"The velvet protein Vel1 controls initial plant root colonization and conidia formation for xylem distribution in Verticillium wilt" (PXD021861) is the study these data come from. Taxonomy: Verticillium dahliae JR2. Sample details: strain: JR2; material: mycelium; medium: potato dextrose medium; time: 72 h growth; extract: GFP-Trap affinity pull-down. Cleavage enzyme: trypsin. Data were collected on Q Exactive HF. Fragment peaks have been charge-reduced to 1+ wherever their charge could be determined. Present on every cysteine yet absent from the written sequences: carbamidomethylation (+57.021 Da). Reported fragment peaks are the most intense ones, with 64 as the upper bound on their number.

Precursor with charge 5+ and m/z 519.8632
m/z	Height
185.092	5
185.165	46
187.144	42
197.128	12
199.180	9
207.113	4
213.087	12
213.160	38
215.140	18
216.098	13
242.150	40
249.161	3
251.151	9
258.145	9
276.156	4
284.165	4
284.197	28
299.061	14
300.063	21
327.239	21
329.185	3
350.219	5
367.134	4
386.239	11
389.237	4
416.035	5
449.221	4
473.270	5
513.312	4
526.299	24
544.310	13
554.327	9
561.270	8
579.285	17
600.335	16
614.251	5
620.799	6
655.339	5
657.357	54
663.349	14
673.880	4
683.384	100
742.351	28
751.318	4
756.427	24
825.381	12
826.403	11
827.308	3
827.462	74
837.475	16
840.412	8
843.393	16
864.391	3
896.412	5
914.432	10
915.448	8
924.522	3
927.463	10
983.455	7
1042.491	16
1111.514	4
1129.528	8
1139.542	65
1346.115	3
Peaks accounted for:
y2: 276.156
y3: 389.237
y4: 526.299
y5: 663.349
y7: 927.463
y8: 1042.491
y9: 1139.542
y10++: 620.799
b2: 213.160
b3: 350.219
b6: 579.285
b7: 742.351
b8: 843.393
b9: 914.432
b11: 1129.528
y2-H2O: 258.145
b6-H2O: 561.270
b8-H2O: 825.381
b9-H2O: 896.412
b10-H2O: 983.455
b11-H2O: 1111.514
b16-NH3++: 826.403
a2: 185.165
internal HGGD: 367.134
internal PDTYH: 614.251
Likeliest peptide: IVHGGDYTASQIITPDTYHHLEK - 99%
Modified residues: none; Chemical formula: C116H175N31O37; Calculated mass: 2594.2765 Da; Explained intensity: 37%; Bonds covered: 15 of 22; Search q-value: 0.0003; Order not fixed by the main ion series: I1-V2, G4-D6, S10-Q11, T17-Y18, E22-K23